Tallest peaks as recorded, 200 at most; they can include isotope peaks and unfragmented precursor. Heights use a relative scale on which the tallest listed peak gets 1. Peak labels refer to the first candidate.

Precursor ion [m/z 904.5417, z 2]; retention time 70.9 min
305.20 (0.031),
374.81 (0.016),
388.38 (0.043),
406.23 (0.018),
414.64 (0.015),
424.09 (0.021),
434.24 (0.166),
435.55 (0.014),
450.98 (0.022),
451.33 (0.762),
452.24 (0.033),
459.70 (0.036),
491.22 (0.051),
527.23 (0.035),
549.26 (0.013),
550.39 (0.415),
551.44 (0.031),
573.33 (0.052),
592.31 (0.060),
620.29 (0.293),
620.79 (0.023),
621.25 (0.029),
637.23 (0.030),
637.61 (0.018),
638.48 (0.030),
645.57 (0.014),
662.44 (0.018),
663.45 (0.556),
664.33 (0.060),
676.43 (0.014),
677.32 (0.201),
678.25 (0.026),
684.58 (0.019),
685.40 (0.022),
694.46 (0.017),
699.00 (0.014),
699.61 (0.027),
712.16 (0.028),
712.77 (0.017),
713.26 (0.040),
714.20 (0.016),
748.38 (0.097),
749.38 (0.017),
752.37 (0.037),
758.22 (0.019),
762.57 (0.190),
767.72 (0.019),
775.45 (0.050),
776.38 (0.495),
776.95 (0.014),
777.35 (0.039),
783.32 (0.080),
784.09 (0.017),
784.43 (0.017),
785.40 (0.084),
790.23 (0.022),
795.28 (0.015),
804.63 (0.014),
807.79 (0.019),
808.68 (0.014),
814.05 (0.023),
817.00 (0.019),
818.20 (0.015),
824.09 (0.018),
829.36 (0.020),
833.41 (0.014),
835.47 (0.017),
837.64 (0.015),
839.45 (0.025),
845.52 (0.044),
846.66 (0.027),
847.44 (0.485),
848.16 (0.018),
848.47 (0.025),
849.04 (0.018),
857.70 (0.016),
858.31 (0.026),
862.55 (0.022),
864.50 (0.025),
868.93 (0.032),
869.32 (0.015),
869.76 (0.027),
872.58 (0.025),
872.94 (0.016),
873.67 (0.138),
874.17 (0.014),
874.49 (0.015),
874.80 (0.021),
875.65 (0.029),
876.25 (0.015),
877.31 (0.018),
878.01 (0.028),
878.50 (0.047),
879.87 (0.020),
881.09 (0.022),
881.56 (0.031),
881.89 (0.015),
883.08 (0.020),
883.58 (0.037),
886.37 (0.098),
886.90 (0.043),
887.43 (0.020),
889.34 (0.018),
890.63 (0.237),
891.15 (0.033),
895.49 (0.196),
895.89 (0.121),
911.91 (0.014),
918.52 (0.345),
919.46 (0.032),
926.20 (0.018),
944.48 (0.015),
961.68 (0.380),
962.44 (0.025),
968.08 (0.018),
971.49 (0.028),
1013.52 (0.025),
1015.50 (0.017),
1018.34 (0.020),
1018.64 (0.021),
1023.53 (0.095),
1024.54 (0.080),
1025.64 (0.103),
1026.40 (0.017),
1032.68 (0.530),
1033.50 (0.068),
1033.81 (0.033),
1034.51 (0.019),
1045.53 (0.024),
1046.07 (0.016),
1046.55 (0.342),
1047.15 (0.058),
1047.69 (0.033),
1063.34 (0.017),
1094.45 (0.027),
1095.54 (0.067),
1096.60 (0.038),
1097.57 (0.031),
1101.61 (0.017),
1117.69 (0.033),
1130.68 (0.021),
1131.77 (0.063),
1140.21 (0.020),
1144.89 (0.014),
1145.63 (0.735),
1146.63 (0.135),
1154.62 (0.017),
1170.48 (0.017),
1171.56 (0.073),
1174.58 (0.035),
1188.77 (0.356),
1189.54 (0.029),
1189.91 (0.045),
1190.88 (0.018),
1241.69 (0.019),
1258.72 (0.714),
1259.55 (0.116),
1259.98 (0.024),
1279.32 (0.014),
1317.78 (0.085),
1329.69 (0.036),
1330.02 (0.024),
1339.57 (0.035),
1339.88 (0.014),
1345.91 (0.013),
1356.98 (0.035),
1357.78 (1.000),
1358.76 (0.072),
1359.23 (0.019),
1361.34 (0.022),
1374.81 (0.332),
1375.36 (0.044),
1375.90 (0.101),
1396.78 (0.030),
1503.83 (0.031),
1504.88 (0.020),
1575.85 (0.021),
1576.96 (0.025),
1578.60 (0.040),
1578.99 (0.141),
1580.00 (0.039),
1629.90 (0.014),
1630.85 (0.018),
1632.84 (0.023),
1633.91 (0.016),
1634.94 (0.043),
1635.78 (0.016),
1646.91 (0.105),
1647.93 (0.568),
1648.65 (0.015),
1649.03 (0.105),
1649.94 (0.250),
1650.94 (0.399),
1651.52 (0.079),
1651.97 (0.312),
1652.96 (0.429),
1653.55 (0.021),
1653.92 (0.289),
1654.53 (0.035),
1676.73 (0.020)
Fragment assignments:
451.33  y(1) +K(tmtpro)
550.39  y(2) +V
663.45  y(3) +L
762.57  y(4) +V
890.63  y(5) +Q
961.68  y(6) +A
1032.68  y(7) +A
1131.77  y(8) +V
1188.77  y(9) +G
1317.78  y(10) +E
1374.81  y(11) +G
434.24  b(1) +(tmtpro)-E
491.22  b(2) +G
620.29  b(3) +E
677.32  b(4) +G
776.38  b(5) +V
847.44  b(6) +A
918.52  b(7) +A
1046.55  b(8) +Q
1145.63  b(9) +V
1258.72  b(10) +L
1357.78  b(11) +V
872.58  y(5)-H2O
873.67  y(5)-NH3
592.31  a(3)
748.38  a(5)
895.49  precursor-H2O 2+
452.24  y(1) M+1
551.44  y(2) M+1
664.33  y(3) M+1
678.25  b(4) M+1
919.46  b(7) M+1
1033.50  y(7) M+1
1146.63  b(9) M+1
1259.55  b(10) M+1
1358.76  b(11) M+1
Peptide matches:
- (tmtpro)-EGEGVAAQVLVK(tmtpro) (prob. 99%)
Chemical formula: C68[13C]14H140N16[15N]4O24; Precursor error: -0.7 ppm; Share of listed intensity explained: 58%; Bonds covered: 11 of 11; Precursor neutral mass: 1807.069 Da; Stretches of unproven order: none

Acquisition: The biological material was derived from Streptomyces formicae. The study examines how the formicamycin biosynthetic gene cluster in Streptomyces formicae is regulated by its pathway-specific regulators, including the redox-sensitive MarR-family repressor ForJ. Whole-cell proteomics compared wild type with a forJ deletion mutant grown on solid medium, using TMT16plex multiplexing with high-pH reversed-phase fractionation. Experimental condition: material: whole-cell biomass; medium: SFM agar; time: 5 days growth. enzyme=trypsin. Which instrument and fragmentation? Orbitrap Eclipse and CID. Fragments were measured at unit resolution, so match them within 0.5 m/z.